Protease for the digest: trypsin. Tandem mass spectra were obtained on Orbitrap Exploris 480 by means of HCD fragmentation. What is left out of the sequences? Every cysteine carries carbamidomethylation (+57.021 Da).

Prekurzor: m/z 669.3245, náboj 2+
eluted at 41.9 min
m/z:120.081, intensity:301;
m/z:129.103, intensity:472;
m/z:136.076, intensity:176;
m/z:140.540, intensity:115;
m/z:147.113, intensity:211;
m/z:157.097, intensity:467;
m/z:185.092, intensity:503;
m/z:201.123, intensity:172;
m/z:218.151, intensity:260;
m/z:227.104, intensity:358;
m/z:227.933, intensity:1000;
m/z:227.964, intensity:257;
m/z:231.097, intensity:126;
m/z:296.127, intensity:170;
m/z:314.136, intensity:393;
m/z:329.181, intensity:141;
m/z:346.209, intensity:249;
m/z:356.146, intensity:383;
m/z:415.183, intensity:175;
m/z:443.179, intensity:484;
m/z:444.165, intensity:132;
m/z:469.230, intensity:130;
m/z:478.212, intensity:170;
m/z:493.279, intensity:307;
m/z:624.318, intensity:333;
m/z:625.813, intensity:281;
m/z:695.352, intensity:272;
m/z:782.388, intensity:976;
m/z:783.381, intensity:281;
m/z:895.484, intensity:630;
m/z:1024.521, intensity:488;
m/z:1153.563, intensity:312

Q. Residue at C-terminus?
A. Lysine (K).

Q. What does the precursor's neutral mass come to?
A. It comes to 1336.634 Da, via (m/z − 1.00728) × 2.

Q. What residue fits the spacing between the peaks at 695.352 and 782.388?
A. Subtraction gives 87.036, which matches the residue mass of serine (S) (87.032).

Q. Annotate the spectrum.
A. Imm-F = 120.081, y1-H2O = 129.103, y1 = 147.113, a2 = 157.097, b2 = 185.092, y2-NH3 = 201.123, y2 = 218.151, internal PE = 227.104, b3-H2O = 296.127, b3 = 314.136, y3-NH3 = 329.181, y3 = 346.209, internal PEE = 356.146, a4 = 415.183, b4 = 443.179, internal PEEL = 469.230, internal AMFQ = 478.212, y4 = 493.279, y5 = 624.318, y11 2+ = 625.813, y6 = 695.352, y7 = 782.388, y8 = 895.484, y9 = 1024.521, y10 = 1153.563

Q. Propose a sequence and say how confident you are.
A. SPEELSAMFQAK
Confidence: 99%

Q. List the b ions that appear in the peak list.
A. b2, b3 and b4.

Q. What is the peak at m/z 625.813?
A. Identity of m/z 625.813: y11 2+ - the last 11 residues (PEELSAMFQAK), charge 2+.